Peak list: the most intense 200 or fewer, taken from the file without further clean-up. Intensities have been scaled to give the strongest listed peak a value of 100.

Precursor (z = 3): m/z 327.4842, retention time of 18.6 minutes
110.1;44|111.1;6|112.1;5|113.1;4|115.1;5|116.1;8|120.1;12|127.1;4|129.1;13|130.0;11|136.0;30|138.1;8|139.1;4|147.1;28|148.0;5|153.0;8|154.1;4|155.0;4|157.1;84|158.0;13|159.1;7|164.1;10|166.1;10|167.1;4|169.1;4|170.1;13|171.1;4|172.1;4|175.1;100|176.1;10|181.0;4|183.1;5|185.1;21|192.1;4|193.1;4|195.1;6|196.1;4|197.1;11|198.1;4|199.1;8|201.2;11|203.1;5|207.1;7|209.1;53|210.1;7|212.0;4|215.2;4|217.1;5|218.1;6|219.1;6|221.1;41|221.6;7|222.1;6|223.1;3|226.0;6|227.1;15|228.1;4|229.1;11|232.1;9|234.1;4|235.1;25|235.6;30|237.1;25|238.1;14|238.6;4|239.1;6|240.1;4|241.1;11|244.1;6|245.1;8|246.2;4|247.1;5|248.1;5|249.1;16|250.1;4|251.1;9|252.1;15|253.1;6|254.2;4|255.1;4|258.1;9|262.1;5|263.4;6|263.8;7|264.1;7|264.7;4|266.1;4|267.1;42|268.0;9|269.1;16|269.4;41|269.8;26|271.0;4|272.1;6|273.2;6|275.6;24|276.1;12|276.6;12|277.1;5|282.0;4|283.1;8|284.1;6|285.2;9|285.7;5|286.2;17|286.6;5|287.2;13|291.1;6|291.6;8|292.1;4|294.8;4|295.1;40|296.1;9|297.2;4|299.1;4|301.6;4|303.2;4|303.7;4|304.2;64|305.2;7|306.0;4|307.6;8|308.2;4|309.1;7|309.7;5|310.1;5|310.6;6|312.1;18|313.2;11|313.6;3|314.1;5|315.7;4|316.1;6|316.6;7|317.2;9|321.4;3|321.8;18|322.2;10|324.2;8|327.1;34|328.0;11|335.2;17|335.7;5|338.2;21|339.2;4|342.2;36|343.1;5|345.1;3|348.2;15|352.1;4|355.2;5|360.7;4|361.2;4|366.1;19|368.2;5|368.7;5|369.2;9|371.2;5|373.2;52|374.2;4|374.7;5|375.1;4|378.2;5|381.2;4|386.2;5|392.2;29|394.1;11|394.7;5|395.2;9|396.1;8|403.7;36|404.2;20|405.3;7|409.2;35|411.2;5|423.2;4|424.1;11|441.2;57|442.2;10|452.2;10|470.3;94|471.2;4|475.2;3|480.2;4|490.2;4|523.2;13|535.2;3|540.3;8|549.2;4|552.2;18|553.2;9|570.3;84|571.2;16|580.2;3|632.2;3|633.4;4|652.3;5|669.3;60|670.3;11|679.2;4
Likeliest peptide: (carb)-MHVEHER, 90%
PTMs: carbamylation on the N-terminus
Theoretical neutral mass: 979.4294 Da
Precursor error: +1.4 ppm
Share of listed intensity explained: 26%
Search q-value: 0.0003
From protein: Scaffold attachment factor B1 (SAFB, Q15424)
Position in protein: 674-680
Fragment assignments: 110.1 = imm. H | 147.1 = a1 | 175.1 = y1 or b1 | 221.1 = y3²⁺ | 269.4 = y6³⁺ or b6³⁺ | 304.2 = y2 | 312.1 = b2 | 335.2 = y5²⁺ | 403.7 = y6²⁺ or b6²⁺ | 411.2 = b3 | 424.1 = y3-NH3 | 441.2 = y3 | 442.2 = y3 isotope | 540.3 = b4 | 570.3 = y4 | 571.2 = y4 isotope | 669.3 = y5 | 670.3 = y5 isotope

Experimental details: The biological material was derived from Homo sapiens. For digestion, trypsin was used. Measured on Orbitrap Fusion Lumos (HCD). Fragment m/z values are accurate only to about 0.5.